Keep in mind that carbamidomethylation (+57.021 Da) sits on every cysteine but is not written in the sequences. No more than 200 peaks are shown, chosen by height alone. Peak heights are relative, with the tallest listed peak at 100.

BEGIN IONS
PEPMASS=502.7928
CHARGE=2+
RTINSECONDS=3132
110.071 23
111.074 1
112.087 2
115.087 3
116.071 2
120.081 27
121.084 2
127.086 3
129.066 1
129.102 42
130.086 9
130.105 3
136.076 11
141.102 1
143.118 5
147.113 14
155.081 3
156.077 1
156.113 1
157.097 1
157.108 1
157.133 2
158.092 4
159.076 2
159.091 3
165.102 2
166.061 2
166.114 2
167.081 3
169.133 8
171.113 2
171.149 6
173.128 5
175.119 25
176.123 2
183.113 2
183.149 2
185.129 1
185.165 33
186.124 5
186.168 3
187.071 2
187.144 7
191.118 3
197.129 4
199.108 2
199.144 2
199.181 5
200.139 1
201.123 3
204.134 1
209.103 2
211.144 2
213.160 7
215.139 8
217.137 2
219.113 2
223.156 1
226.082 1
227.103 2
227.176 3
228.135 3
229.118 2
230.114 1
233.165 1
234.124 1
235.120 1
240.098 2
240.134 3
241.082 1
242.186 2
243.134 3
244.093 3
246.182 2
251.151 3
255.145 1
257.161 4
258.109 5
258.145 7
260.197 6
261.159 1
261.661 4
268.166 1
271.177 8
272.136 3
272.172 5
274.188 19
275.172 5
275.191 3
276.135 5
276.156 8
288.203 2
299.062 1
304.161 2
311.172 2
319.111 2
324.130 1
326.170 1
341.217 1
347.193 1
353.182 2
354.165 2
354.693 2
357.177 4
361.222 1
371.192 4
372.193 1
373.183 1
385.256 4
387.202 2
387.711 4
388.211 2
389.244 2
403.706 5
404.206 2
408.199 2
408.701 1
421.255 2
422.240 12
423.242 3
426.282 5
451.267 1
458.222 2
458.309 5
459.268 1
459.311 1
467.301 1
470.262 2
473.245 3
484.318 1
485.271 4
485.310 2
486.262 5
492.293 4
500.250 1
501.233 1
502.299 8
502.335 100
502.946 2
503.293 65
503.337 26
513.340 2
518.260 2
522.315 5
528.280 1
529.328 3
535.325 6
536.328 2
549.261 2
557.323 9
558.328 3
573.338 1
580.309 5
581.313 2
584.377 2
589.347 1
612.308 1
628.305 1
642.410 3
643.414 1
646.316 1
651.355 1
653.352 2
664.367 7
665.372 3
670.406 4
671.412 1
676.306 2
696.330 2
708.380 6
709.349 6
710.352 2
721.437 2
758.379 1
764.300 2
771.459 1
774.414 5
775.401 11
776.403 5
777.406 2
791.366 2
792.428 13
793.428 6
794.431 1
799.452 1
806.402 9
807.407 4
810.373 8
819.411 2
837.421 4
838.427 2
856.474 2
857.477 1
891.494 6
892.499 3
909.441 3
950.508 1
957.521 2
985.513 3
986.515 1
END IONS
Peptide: IVQEIFQK (0.65) or LVQEIFQK (0.30)
Observed mass: 1003.571 Da
Fragment matches (best match): 120.081 Imm-F, 121.084 Imm-F M+1, 129.102 y1-H2O, 130.086 y1-NH3, 130.105 y1-H2O M+1, 147.113 y1, 185.165 a2, 186.168 a2 M+1, 213.160 b2, 257.161 y2-H2O, 258.145 y2-NH3, 268.166 y4²⁺, 275.172 y2, 341.217 b3, 353.182 internal QEI-H2O, 357.177 internal VQE, 371.192 internal QEI, 372.193 internal QEI M+1, 387.711 y6-H2O²⁺, 388.211 y6-H2O²⁺ M+1, 422.240 y3, 423.242 y3 M+1, 470.262 b4, 518.260 internal QEIF, 535.325 y4, 536.328 y4 M+1, 664.367 y5, 665.372 y5 M+1, 774.414 y6-H2O, 775.401 y6-NH3, 776.403 y6-NH3 M+1, 777.406 y6-NH3 M+2, 792.428 y6, 793.428 y6 M+1, 794.431 y6 M+2, 891.494 y7, 892.499 y7 M+1

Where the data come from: Proteins were proteolysed with trypsin. Acquisition: HCD on Orbitrap Exploris 480.